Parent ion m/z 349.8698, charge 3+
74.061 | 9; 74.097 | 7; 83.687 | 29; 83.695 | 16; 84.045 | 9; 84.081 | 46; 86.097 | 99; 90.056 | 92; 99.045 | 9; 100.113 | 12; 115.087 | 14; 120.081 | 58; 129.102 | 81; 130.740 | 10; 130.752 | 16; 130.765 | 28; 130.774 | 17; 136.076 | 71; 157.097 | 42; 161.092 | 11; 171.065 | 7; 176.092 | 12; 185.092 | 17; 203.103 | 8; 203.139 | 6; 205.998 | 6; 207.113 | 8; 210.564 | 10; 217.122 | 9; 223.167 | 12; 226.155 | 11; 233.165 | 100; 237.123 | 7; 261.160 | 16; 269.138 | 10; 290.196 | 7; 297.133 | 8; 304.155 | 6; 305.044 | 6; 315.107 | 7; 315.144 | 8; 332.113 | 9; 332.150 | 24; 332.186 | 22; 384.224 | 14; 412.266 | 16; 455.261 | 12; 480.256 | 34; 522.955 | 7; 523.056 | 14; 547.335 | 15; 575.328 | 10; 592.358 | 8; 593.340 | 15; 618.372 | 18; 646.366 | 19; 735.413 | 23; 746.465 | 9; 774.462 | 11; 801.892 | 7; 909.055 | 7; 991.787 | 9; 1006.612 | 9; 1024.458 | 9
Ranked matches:
1. SPKAALRYAA (99%)
PTMs: none
Molecular formula: C47H78N14O13
Share of listed intensity explained: 38%
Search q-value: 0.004
Measured neutral mass: 1046.588 Da
Fragment matches:
86.097,Imm-L/I
90.056,y1
136.076,Imm-Y
84.081,Imm-K-NH3
157.097,b3(2+)
480.256,y4
735.413,y7
185.092,b2
412.266,internal AALR
593.340,y5
384.224,b4
455.261,b5
161.092,y2

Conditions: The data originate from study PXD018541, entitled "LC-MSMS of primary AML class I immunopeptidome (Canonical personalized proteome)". The sample was taken from Homo sapiens. Sample conditions: material: leukemic blasts; clinical group: acute myeloid leukemia; extract: MHC class I peptides. The peptides went into the measurement without being digested by a protease. The experiment used Q Exactive HF as its mass spectrometer.